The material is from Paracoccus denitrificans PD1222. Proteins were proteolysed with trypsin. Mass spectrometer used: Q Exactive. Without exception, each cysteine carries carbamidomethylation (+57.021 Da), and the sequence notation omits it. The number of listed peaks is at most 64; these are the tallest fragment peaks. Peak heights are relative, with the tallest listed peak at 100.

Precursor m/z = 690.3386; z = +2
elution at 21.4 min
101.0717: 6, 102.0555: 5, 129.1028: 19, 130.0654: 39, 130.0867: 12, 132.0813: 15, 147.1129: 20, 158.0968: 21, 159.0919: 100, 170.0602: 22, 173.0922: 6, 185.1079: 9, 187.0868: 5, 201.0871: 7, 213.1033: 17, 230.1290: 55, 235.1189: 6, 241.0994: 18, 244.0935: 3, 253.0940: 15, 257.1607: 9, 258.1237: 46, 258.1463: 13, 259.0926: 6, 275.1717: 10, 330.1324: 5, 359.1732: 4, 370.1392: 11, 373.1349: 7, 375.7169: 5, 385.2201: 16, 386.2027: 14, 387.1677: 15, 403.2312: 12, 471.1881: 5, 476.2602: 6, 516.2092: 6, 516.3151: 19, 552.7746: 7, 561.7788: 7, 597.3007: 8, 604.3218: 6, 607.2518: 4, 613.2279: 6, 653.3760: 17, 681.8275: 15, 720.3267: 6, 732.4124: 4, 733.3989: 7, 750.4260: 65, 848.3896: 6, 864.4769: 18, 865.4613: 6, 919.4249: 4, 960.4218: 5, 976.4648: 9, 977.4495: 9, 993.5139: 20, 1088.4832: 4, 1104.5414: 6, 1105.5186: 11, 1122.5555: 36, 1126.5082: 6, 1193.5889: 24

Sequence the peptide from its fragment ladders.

Given a precursor m/z of 690.3386 and a charge of 2+, the neutral mass equals 1378.663 Da.

Stepping through the y ions from the C-terminus, beginning from water plus a proton (19.018):
y1 147.1129: +128.0951 = K
y2 275.1717: +128.0588 = Q
y3 403.2312: +128.0595 = Q
y4 516.3151: +113.0839 = L/I
y5 653.3760: +137.0609 = H
y6 750.4260: +97.0500 = P
y7 864.4769: +114.0509 = N
y8 993.5139: +129.0370 = E
y9 1122.5555: +129.0416 = E
y10 1193.5889: +71.0334 = A
From the last y ion to the whole peptide (MH+): 186.08 = W

The b ladder begins at 1.007 (a proton) and is read from the N-terminus:
b2 258.1237: +257.1164 = a gap consistent with A + W, or E + Q
b3 387.1677: +129.0440 = E
b4 516.2092: +129.0415 = E
b 977.4495: +461.2403 = a gap, left open
b 1105.5186: +128.0691 = Q
Whole peptide (MH+, less water) minus the last b ion: 256.14 = a gap consistent with K + Q

Match: WAEENPHLQQK, calculated mass 1378.663 Da. These steps cannot tell L from I.

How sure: 99%
Fragment annotation: 147.1129 y1 | 275.1717 y2 | 403.2312 y3 | 516.3151 y4 | 653.3760 y5 | 750.4260 y6 | 375.7169 y6 2+ | 864.4769 y7 | 993.5139 y8 | 1122.5555 y9 | 561.7788 y9 2+ | 1193.5889 y10 | 597.3007 y10 2+ | 258.1237 b2 | 387.1677 b3 | 516.2092 b4 | 977.4495 b8 | 1105.5186 b9 | 129.1028 y1-H2O | 130.0867 y1-NH3 | 257.1607 y2-H2O | 258.1463 y2-NH3 | 385.2201 y3-H2O | 386.2027 y3-NH3 | 733.3989 y6-NH3 | 1104.5414 y9-H2O | 552.7746 y9-H2O 2+ | 613.2279 b5-NH3 | 960.4218 b8-NH3 | 1088.4832 b9-NH3 | 230.1290 a2 | 359.1732 a3 | 681.8275 precursor-NH3 2+ | 173.0922 int(AE-CO) | 201.0871 int(AE) | 235.1189 int(PH) | 244.0935 int(EN) | 259.0926 int(EE) | 330.1324 int(AEE) | 373.1349 int(EEN) | 476.2602 int(PHLQ) | 604.3218 int(PHLQQ) | 101.0717 immonium Q | 102.0555 immonium E | 159.0919 immonium W